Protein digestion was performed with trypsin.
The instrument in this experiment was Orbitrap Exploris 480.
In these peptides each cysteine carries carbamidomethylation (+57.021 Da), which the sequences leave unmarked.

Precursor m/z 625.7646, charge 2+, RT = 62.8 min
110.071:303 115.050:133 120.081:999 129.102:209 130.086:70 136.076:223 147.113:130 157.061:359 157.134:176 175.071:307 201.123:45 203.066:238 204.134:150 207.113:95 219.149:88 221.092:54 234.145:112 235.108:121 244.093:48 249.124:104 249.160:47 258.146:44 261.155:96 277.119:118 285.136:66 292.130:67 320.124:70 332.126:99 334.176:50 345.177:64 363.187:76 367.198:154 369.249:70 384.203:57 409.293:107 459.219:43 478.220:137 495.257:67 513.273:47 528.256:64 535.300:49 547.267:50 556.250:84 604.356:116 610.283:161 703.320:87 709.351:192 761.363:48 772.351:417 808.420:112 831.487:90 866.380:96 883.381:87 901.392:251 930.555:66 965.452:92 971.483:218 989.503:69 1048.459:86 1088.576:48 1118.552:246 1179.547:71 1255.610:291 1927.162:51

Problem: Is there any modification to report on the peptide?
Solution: Negative.

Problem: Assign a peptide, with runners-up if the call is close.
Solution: DSFEFFDESK (99%)

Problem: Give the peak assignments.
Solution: 120.081 Imm-F; 772.351 y6; 175.071 a2; 901.392 y7; 203.066 b2; 129.102 y1-18; 478.220 y4; 147.113 y1; 234.145 y2; 332.126 b3-18; 883.381 y7-18; 1048.459 y8; 363.187 y3; 130.086 y1-17; 345.177 y3-18

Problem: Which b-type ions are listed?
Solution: b2.

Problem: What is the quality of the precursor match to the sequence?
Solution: Calculation gives m/z 625.7642, hence an error of +0.6 ppm.

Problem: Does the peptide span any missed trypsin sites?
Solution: The peptide contains none.

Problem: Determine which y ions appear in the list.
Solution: y1, y2, y3, y4, y6, y7 and y8.